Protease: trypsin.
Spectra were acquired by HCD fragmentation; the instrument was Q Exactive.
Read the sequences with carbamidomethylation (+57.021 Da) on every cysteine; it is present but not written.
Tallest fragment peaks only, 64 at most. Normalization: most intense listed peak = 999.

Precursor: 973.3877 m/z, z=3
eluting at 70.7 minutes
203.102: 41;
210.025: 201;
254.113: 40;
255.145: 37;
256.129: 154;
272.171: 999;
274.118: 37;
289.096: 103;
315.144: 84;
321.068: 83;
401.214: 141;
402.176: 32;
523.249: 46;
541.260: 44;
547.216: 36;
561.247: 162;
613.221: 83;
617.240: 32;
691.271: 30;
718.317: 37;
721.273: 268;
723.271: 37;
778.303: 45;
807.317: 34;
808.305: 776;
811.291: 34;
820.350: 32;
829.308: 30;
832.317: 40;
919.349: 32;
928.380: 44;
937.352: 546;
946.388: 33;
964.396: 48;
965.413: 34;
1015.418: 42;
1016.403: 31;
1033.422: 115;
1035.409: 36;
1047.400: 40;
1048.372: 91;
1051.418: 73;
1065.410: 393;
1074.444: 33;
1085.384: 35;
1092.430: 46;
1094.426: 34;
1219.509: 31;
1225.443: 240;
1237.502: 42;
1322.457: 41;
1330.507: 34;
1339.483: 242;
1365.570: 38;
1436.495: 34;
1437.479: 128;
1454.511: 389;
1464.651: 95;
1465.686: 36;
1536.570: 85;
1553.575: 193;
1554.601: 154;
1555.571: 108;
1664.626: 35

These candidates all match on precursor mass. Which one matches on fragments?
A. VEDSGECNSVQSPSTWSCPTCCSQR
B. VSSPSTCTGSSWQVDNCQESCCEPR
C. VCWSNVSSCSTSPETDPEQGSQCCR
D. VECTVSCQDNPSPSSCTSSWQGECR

B = VSSPSTCTGSSWQVDNCQESCCEPR. Matched b and y ions per candidate: 1 for A, 18 for B, 0 for C and 1 for D.

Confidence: 0.99
What each peak is: 272.171 -> y2, 808.305 -> y6, 937.352 -> y7, 1065.410 -> y8, 1454.511 -> y11, 721.273 -> y5, 1339.483 -> y10, 1225.443 -> y9, 1553.575 -> y12, 561.247 -> y4, 256.129 -> b3-H2O, 401.214 -> y3, 1437.479 -> y11-NH3, 1033.422 -> b11-H2O, 289.096 -> internal-CQ, 1464.651 -> b14, 1048.372 -> y8-NH3, 1536.570 -> y12-NH3, 315.144 -> internal-WQ, 613.221 -> y9^2, 321.068 -> internal-CC, 1051.418 -> b11, 964.396 -> b10, 541.260 -> b6-H2O, 1237.502 -> b12, 1322.457 -> y10-NH3, 1047.400 -> y8-H2O, 832.317 -> y13-H2O^2, 1365.570 -> b13, 274.118 -> internal-SW, 255.145 -> y2-NH3, 547.216 -> internal-PSTCT, 1664.626 -> y13-NH3, 1436.495 -> y11-H2O, 946.388 -> b10-H2O, 402.176 -> internal-SWQ, 820.350 -> b8, 919.349 -> y7-H2O, 1219.509 -> b12-H2O